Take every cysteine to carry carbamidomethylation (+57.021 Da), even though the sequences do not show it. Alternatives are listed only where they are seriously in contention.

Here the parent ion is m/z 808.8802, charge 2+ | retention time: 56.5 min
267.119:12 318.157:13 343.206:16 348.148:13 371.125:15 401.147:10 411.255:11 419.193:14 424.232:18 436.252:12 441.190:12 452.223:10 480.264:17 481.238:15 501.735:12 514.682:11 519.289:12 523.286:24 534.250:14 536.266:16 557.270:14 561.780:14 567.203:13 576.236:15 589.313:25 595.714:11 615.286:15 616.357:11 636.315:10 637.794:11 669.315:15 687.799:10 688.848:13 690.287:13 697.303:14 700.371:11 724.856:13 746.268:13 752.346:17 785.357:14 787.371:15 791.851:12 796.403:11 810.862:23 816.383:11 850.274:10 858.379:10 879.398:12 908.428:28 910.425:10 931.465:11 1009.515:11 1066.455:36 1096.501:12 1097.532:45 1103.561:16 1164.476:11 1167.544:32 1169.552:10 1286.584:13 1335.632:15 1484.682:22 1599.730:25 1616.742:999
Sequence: HGSGIVCLCITEDR
Confidence in the match: 0.90
Modifications: only the fixed ones | Calculated monoisotopic mass: 1615.7447 Da | Error: +0.7 ppm | Backbone bonds with an ion: 5 of 13 | Protein's organism: Escherichia coli
Annotated peaks: y3 419.193, b5 452.223, y8 1066.455, b10 1097.532, y11 1335.632, precursor 1616.742

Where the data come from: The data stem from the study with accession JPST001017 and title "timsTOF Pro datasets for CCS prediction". Origin (species): Escherichia coli. Tryptic digest of Escherichia coli proteins was fractionated by strong cation exchange (SCX) StageTips and measured on a trapped ion mobility instrument. The data serve to test a model that predicts peptide collision cross section (CCS) values. Sample conditions: run type: fraction series; extract: tryptic digest, SCX StageTip fractionation; fraction: SCX fraction 1. Protein digestion was performed with trypsin. The instrument in this experiment was timsTOF Pro.